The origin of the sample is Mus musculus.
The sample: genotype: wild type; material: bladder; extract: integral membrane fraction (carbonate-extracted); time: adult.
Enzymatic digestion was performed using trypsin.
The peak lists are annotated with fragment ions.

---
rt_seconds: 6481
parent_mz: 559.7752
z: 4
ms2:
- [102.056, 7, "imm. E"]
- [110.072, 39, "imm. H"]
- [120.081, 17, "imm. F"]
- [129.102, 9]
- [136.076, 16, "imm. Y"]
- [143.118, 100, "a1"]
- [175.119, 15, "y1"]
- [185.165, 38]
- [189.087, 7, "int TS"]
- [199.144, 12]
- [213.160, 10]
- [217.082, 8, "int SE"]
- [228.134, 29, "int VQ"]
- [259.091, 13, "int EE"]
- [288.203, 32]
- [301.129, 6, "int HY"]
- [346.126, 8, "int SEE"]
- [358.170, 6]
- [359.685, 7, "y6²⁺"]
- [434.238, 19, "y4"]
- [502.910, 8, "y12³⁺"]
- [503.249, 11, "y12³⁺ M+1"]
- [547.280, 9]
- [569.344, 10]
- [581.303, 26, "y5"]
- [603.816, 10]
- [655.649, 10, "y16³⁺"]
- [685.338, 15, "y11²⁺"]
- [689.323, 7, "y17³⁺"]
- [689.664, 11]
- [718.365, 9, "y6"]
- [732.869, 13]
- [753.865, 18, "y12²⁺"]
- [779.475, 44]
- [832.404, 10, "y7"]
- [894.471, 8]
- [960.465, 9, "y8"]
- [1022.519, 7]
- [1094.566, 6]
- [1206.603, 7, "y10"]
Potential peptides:
1. (cam)-ITSEELHYFVQNHFTSAR (about even, 55%)
2. ITSEE(cam)LHYFVQNHFTSAR (less likely, 15%)
3. ITSE(cam)ELHYFVQNHFTSAR (less likely, 15%)
4. something else (less likely, 15%)
Taxon: Mus musculus